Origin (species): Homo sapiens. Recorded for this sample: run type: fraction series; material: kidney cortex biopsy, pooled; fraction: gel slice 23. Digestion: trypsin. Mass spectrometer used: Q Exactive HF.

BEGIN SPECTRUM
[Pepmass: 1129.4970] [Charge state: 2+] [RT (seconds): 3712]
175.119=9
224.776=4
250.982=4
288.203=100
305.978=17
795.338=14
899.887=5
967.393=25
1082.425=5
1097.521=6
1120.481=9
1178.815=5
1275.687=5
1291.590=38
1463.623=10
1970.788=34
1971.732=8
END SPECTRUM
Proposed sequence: C(pyrocam)SVIRDSLYVDGDC(cam)TMDIR [0.35]
Observed mass: 2256.979 Da
Ion assignments: 175.119: y1, 288.203: y2, 795.338: y6, 899.887: y15-NH3^2, 967.393: y8, 1082.425: y9, 1120.481: parent-H2O^2, 1291.590: b11, 1463.623: b13, 1970.788: b17